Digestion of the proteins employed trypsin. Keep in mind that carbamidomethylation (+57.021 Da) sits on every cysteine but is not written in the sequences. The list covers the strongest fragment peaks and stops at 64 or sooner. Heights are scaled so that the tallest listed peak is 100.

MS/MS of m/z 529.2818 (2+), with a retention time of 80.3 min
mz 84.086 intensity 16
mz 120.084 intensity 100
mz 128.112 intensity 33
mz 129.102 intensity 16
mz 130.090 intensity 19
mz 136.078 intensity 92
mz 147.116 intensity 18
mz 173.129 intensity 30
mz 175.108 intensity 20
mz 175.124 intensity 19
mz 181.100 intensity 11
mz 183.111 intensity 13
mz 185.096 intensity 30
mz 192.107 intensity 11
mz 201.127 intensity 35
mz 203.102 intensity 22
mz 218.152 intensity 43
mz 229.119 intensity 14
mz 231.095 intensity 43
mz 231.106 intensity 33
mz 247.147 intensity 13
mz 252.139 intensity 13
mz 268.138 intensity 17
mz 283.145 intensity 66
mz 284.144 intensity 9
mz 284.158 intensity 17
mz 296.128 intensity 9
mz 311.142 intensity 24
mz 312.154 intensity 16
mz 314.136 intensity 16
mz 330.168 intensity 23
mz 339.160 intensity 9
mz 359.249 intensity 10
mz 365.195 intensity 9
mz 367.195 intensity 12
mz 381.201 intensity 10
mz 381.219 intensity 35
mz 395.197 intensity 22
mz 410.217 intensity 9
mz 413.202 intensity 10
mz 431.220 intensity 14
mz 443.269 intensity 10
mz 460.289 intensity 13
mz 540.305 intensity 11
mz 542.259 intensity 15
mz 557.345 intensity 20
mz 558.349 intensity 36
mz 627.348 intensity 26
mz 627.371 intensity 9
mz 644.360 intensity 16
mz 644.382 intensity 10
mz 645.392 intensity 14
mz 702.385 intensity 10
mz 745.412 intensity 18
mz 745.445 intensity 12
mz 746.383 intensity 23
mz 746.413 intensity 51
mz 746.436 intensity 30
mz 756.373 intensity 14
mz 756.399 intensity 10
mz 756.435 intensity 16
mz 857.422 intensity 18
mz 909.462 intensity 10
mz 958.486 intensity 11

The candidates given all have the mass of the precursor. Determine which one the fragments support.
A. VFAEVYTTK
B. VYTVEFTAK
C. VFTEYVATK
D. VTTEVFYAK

The answer is D, VTTEVFYAK. Matches among the b and y ions: 2 for A, 2 for B, 2 for C and 7 for D.

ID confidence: confident, 99%
Marked peaks: 147.116 y1, 218.152 y2, 381.219 y3, 627.348 y5, 756.399 y6, 958.486 y8, 201.127 b2, 431.220 b4, 129.102 y1-H2O, 130.090 y1-NH3, 183.111 b2-H2O, 284.158 b3-H2O, 413.202 b4-H2O, 173.129 a2, 330.168 int TEV, 120.084 Imm-F, 136.078 Imm-Y